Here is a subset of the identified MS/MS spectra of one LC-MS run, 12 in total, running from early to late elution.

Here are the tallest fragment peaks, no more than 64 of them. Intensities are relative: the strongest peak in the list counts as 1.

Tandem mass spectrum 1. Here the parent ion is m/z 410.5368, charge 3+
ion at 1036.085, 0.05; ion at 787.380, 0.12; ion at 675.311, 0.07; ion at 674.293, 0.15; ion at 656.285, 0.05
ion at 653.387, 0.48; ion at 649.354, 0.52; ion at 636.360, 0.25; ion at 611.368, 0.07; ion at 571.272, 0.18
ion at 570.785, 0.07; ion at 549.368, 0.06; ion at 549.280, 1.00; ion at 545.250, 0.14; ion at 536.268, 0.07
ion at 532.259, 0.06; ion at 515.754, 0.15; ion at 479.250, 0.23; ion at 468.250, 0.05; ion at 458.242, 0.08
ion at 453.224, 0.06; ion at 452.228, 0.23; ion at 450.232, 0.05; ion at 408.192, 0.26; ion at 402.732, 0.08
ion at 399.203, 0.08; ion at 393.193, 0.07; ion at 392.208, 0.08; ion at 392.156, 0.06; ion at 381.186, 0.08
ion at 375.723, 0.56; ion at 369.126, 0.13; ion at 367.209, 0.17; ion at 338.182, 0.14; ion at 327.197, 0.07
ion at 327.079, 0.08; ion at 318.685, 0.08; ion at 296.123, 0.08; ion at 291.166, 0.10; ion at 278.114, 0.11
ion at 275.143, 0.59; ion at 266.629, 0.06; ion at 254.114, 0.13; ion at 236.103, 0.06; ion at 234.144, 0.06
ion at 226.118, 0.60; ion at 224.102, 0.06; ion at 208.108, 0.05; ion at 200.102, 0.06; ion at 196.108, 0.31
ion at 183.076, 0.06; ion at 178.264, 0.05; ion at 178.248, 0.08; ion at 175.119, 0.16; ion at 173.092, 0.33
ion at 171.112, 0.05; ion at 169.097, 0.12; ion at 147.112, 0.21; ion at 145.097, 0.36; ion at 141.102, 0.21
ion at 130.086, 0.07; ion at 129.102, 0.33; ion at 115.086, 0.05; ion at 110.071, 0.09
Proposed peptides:
#1 AQDKLEHC[+71.0371]SK (high)
Precursor neutral mass: 1228.589 Da
Fragment annotation:
mz,ion
147.112,y1
234.144,y2
408.192,y3
545.250,y4
674.293,y5
787.380,y6
458.242,y7(2+)
515.754,y8(2+)
200.102,b2
129.102,y1-H2O
130.086,y1-NH3
656.285,y5-H2O
570.785,y9-H2O(2+)
571.272,y9-NH3(2+)
183.076,b2-NH3
110.071,immonium H

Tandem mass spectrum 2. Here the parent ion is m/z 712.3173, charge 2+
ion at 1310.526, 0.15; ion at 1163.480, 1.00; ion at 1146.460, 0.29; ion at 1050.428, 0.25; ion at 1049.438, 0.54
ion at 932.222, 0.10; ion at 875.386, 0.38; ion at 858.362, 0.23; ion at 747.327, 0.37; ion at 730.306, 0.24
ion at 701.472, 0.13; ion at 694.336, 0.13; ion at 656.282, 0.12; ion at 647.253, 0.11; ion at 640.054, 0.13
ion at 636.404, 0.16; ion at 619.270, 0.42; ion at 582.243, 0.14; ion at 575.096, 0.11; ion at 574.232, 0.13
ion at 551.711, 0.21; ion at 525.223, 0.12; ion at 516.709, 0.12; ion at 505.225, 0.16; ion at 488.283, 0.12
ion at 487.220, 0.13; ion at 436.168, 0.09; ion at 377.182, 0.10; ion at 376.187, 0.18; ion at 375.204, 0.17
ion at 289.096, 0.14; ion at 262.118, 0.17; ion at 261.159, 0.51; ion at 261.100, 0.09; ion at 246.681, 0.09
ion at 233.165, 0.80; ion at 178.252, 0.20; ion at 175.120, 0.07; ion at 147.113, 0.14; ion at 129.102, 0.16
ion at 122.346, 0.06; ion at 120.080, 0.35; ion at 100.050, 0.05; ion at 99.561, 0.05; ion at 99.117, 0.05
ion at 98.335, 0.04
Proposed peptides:
#1 IFNC[+71.0371]QQNENDK (high)
Precursor neutral mass: 1422.620 Da
Fragment annotation:
mz,ion
147.113,y1
376.187,y3
505.225,y4
619.270,y5
747.327,y6
875.386,y7
1049.438,y8
525.223,y8(2+)
1163.480,y9
582.243,y9(2+)
1310.526,y10
261.159,b2
375.204,b3
129.102,y1-H2O
487.220,y4-H2O
730.306,y6-NH3
858.362,y7-NH3
516.709,y8-NH3(2+)
1146.460,y9-NH3
647.253,y10-NH3(2+)
233.165,a2
261.100,int NC[+71.0371]-CO
262.118,int FN
289.096,int NC[+71.0371]
436.168,int FNC[+71.0371]
120.080,immonium F

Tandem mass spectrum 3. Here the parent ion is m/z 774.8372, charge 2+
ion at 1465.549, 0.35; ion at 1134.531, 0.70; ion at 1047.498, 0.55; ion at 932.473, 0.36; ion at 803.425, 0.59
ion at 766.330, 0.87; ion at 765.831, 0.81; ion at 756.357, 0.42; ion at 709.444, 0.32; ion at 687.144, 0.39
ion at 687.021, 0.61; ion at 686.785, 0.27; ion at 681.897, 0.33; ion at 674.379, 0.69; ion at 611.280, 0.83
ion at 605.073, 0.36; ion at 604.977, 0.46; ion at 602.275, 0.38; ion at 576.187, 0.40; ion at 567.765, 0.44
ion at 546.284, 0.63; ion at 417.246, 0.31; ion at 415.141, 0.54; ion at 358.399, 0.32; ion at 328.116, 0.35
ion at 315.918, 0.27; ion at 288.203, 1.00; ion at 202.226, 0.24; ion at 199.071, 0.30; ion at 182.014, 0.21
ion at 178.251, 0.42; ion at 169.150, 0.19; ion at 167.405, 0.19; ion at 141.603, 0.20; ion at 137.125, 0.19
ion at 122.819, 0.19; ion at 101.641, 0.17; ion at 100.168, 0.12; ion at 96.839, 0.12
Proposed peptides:
#1 [-17.0265]-QSESSDEEKEELR (very high)
Calculated monoisotopic mass: 1547.6587 Da
Error: +0.7 ppm
Matched intensity: 58%
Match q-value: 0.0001
Precursor neutral mass: 1547.660 Da
Fragment annotation:
mz,ion
288.203,y2
417.246,y3
546.284,y4
674.379,y5
803.425,y6
932.473,y7
1047.498,y8
1134.531,y9
567.765,y9(2+)
611.280,y10(2+)
199.071,b2
328.116,b3
415.141,b4
602.275,y10-H2O(2+)
765.831,prec-H2O(2+)
766.330,prec-NH3(2+)

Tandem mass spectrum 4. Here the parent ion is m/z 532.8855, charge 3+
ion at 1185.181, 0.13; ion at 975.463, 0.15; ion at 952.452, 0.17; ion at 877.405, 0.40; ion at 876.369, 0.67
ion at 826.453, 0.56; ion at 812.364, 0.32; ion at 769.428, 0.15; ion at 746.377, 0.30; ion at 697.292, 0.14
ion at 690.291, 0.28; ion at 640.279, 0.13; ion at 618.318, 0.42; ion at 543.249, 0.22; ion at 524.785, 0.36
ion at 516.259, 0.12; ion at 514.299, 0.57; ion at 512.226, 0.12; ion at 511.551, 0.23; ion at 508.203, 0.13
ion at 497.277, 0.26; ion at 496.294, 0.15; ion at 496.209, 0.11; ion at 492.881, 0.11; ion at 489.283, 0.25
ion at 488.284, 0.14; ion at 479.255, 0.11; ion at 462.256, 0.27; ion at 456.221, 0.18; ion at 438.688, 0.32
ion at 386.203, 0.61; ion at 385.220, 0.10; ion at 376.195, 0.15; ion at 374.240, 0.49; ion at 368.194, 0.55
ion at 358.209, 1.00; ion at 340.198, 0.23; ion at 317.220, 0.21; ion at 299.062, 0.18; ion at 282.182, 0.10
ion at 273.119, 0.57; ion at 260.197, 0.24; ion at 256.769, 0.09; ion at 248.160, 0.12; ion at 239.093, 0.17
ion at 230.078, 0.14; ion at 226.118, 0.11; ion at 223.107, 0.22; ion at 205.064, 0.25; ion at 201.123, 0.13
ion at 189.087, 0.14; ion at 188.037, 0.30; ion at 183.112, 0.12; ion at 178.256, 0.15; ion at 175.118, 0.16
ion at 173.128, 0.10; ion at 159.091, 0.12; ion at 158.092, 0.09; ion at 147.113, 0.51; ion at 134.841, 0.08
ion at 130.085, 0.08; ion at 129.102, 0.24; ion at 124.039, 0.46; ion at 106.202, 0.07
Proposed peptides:
#1 GM[+15.9949]NDSTVWM[+15.9949]SHGDK (high)
Calculated monoisotopic mass: 1595.6344 Da
Error: +0.1 ppm
Matched intensity: 22%
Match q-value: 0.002
Precursor neutral mass: 1595.635 Da
Fragment annotation:
mz,ion
147.113,y1
456.221,y4
543.249,y5
690.291,y6
876.369,y7
438.688,y7(2+)
205.064,b2
129.102,y1-H2O
130.085,y1-NH3
812.364,y7-CH4SO
511.551,prec-CH4SO(3+)
159.091,immonium W

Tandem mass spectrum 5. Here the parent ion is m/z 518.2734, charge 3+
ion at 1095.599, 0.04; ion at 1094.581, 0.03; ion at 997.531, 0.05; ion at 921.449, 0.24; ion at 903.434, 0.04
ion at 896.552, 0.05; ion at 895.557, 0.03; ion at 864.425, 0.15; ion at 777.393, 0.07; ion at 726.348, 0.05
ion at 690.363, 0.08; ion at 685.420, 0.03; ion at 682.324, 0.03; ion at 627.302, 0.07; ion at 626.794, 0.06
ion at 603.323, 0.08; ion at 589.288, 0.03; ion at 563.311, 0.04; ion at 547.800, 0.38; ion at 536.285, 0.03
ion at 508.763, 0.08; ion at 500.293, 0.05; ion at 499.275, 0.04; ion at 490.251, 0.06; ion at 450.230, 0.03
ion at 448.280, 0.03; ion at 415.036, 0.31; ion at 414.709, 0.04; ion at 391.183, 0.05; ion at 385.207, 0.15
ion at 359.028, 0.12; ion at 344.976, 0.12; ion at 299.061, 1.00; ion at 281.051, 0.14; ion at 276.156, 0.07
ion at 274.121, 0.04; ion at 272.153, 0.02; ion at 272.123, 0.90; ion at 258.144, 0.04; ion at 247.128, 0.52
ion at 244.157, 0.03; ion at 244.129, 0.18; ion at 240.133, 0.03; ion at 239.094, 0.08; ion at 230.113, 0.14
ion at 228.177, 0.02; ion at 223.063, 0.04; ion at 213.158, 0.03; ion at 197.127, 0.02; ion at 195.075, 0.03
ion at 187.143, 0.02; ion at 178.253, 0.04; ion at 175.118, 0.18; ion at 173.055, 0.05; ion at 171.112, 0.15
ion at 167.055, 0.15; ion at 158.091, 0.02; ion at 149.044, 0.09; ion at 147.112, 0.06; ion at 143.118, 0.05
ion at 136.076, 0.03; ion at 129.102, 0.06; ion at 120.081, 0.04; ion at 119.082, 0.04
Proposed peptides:
#1 TQTQPPSHLLSTSR (high)
Calculated monoisotopic mass: 1551.8005 Da
Error: -1.4 ppm
Matched intensity: 14%
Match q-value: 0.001
Precursor neutral mass: 1551.798 Da
Fragment annotation:
mz,ion
175.118,y1
450.230,y4
563.311,y5
997.531,y9
499.275,y9(2+)
1094.581,y10
547.800,y10(2+)
230.113,b2
158.091,y1-NH3
603.323,y11-NH3(2+)
Further peaks fit a co-eluting peptide: LGSSSLVDEK [z=2] - y1 147.112, b2 171.112, b3 258.144, y2 276.156, y3 391.183, y4 490.251, y6 690.363, y7 777.393, y8 864.425, y9 921.449

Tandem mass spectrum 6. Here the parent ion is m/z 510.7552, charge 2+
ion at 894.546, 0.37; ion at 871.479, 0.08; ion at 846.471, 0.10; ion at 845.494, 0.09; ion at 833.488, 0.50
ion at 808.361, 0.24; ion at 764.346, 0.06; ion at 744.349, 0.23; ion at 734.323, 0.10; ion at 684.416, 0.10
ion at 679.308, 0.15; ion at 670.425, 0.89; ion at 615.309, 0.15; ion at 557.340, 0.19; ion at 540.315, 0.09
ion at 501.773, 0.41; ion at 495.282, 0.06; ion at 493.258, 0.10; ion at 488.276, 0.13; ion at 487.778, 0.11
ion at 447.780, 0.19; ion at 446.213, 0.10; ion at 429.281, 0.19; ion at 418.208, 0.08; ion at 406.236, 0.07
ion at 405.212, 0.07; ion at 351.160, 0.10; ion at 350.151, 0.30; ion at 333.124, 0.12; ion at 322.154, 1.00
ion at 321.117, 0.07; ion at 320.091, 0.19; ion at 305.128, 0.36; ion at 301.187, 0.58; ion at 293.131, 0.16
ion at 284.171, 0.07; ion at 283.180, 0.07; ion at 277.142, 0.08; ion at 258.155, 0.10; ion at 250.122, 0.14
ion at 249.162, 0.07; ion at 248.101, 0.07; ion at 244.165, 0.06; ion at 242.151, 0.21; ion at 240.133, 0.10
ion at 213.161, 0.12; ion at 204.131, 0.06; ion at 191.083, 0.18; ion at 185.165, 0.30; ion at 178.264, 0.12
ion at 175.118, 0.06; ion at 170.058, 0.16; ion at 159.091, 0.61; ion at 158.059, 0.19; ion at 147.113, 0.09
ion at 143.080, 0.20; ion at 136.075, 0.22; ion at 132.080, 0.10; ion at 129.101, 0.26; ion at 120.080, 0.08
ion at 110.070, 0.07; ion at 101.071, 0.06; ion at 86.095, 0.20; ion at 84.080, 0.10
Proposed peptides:
#1 VLEELDM[+15.9949]R (high)
Calculated monoisotopic mass: 1019.4957 Da
Error: +0.1 ppm
Matched intensity: 24%
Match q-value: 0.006
Precursor neutral mass: 1019.496 Da
Fragment annotation:
mz,ion
175.118,y1
322.154,y2
679.308,y5
808.361,y6
213.161,b2
258.155,y2-CH4SO
305.128,y2-NH3
615.309,y5-CH4SO
744.349,y6-CH4SO
185.165,a2
86.095,immonium L/I

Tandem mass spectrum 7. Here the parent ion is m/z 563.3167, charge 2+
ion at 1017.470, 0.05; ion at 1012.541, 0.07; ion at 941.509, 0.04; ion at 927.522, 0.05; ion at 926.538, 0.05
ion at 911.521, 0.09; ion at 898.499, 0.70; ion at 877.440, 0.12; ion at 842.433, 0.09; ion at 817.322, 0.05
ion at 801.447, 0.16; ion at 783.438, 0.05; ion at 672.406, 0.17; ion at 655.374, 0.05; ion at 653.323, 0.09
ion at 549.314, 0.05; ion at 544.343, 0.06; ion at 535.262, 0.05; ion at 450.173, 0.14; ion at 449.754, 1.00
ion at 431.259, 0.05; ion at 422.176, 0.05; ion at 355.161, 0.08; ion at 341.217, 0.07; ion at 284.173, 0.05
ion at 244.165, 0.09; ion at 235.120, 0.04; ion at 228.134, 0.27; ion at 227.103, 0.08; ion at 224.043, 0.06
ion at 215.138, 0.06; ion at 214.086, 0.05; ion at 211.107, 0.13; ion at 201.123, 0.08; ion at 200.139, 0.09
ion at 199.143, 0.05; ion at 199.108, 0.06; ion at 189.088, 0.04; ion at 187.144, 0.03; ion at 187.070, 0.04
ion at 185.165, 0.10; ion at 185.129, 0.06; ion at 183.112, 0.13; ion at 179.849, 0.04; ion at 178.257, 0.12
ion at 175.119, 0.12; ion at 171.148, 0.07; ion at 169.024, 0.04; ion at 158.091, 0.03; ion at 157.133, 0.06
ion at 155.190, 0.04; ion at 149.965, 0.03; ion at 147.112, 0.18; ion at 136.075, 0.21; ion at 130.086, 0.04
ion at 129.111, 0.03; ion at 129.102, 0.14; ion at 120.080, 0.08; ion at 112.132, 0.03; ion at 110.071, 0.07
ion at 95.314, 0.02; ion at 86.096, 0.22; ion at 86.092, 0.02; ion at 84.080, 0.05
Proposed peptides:
#1 LNPEQLNAVK (very high)
Calculated monoisotopic mass: 1124.6190 Da
Error: -0.1 ppm
Matched intensity: 57%
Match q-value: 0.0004
Precursor neutral mass: 1124.619 Da
Fragment annotation:
mz,ion
147.112,y1
431.259,y4
544.343,y5
672.406,y6
801.447,y7
898.499,y8
449.754,y8(2+)
1012.541,y9
228.134,b2
129.102,y1-H2O
130.086,y1-NH3
655.374,y6-NH3
783.438,y7-H2O
211.107,b2-NH3
200.139,a2
199.108,int PE-CO
227.103,int PE
355.161,int PEQ
653.323,int PEQLNA
84.080,immonium K-NH3
86.096,immonium L/I

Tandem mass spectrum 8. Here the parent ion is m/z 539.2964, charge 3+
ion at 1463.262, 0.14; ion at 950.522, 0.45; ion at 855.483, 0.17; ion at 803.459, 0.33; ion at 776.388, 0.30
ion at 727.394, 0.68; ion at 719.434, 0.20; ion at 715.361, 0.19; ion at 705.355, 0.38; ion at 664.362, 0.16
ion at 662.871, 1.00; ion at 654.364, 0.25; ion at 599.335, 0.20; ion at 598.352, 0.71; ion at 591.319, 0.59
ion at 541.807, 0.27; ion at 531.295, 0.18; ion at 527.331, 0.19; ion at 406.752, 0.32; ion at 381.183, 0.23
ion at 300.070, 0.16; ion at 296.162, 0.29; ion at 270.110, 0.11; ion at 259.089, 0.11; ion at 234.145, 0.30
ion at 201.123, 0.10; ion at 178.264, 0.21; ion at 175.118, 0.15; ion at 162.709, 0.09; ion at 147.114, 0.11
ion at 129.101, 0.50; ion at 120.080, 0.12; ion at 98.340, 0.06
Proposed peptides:
#1 LKELQDIANPIM[+15.9949]SK (very high)
Calculated monoisotopic mass: 1614.8651 Da
Error: +1.4 ppm
Matched intensity: 37%
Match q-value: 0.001
Precursor neutral mass: 1614.867 Da
Fragment annotation:
mz,ion
147.114,y1
234.145,y2
381.183,y3
591.319,y5
296.162,y5(2+)
705.355,y6
776.388,y7
727.394,b6
129.101,y1-H2O

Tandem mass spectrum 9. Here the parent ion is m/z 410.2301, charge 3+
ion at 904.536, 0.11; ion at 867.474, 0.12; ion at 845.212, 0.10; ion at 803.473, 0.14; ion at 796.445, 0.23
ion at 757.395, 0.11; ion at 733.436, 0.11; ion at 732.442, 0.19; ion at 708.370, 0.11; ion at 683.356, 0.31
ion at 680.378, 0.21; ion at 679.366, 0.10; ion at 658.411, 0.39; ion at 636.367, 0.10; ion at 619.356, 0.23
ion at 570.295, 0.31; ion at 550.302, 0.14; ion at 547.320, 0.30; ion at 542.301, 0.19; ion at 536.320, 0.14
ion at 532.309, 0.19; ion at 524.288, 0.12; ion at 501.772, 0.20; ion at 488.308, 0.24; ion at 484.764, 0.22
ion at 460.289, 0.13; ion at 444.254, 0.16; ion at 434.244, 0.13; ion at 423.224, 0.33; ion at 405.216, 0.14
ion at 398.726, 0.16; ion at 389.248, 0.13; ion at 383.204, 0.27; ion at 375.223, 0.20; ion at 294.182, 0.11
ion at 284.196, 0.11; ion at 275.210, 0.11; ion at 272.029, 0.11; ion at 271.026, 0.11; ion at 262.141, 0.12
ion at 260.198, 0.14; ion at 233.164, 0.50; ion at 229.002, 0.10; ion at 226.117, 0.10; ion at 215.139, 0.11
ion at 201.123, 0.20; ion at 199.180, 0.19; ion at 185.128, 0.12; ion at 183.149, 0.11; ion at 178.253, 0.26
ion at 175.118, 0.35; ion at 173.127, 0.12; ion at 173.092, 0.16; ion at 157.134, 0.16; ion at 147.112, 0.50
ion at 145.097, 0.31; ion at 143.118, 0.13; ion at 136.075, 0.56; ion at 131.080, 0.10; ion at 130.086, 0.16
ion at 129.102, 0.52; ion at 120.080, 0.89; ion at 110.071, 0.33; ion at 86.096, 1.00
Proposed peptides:
#1 LFTAIM[+15.9949]NFKK (very high)
Calculated monoisotopic mass: 1227.6686 Da
Error: -0.1 ppm
Matched intensity: 38%
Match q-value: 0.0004
Precursor neutral mass: 1227.668 Da
Fragment annotation:
mz,ion
147.112,y1
275.210,y2
536.320,y4
683.356,y5
796.445,y6
398.726,y6(2+)
867.474,y7
434.244,y7(2+)
484.764,y8(2+)
129.102,y1-H2O
130.086,y1-NH3
619.356,y5-CH4SO
732.442,y6-CH4SO
233.164,a2
86.096,immonium L/I
120.080,immonium F

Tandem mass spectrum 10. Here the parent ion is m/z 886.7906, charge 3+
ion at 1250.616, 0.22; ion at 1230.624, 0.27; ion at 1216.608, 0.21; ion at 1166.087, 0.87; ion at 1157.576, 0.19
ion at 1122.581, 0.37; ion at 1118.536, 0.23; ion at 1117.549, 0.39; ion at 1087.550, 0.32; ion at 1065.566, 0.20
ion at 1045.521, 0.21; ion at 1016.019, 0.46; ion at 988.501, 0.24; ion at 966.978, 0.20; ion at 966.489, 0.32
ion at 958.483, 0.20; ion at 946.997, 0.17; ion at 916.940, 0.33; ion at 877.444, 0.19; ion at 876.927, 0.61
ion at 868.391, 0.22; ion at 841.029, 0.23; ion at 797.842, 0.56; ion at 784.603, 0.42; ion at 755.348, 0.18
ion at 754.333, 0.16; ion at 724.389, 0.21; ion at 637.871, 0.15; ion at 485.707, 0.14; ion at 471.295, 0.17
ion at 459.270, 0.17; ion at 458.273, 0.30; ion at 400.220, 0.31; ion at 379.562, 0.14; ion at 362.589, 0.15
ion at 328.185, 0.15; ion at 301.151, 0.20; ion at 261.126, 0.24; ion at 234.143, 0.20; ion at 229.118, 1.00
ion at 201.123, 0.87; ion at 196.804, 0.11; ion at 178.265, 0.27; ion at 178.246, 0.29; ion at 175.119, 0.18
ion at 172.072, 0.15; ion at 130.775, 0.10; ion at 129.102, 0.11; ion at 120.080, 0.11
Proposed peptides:
#1 DLVSGGVVVSNASDKIEINNTLEER (high)
Calculated monoisotopic mass: 2657.3508 Da
Error: -0.3 ppm
Matched intensity: 46%
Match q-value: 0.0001
Precursor neutral mass: 2657.350 Da
Fragment annotation:
mz,ion
175.119,y1
988.501,y8
1117.549,y9
1230.624,y10
916.940,y16(2+)
966.489,y17(2+)
1016.019,y18(2+)
1065.566,y19(2+)
1122.581,y21(2+)
1166.087,y22(2+)
229.118,b2
328.185,b3
1157.576,y22-NH3(2+)
201.123,a2
301.151,int VSN
400.220,int VVSN

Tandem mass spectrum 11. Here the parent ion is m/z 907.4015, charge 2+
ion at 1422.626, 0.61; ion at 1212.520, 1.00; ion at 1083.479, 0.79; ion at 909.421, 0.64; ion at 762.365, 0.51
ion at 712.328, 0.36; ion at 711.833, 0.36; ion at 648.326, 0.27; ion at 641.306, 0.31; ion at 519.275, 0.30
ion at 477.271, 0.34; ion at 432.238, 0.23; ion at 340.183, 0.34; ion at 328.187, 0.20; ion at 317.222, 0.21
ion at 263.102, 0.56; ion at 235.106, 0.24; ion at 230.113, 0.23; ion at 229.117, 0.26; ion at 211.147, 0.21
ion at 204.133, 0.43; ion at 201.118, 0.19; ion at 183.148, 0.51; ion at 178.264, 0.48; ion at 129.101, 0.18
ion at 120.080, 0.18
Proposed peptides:
#1 FDEPIEC[+71.0371]FNESDLGK (high)
Precursor neutral mass: 1812.788 Da
Fragment annotation:
mz,ion
204.133,y2
317.222,y3
432.238,y4
519.275,y5
648.326,y6
762.365,y7
909.421,y8
1083.479,y9
1212.520,y10
711.833,y12(2+)
263.102,b2
129.101,y1-H2O
235.106,a2
229.117,int DL
120.080,immonium F

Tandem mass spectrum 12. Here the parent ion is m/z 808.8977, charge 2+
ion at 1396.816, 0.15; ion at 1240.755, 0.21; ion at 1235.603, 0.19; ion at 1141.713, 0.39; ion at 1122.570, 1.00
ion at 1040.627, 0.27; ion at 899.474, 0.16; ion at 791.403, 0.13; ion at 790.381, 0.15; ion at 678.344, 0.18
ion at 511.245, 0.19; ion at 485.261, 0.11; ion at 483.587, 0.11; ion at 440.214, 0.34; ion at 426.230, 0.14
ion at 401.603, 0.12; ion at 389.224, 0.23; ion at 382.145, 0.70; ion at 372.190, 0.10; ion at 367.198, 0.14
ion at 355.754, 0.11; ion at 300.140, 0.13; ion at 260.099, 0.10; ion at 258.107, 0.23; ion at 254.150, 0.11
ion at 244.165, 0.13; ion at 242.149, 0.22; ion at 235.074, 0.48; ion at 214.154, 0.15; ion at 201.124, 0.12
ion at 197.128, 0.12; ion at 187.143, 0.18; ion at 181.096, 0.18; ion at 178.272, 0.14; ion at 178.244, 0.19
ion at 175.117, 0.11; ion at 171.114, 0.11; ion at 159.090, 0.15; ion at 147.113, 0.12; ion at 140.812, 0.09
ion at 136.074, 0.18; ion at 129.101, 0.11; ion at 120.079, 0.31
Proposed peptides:
#1 M[+15.9949]SFLPSFILSDESK (high)
Calculated monoisotopic mass: 1615.7804 Da
Error: +0.3 ppm
Matched intensity: 34%
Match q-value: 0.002
Precursor neutral mass: 1615.781 Da
Fragment annotation:
mz,ion
147.113,y1
678.344,y6
791.403,y7
1122.570,y10
235.074,b2
382.145,b3
129.101,y1-H2O
120.079,immonium F

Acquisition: Yeast (Saccharomyces cerevisiae) strains expressing HA-tagged Tom40 or a Tom40-18 variant were compared with a pdr5-deletion strain carrying the empty p426-ADH vector, four replicates each. The design likely probes proteins associated with the mitochondrial outer membrane translocase Tom40. Sample details: organism: Saccharomyces cerevisiae. Proteolysis: trypsin. MS2 fragmentation method: HCD.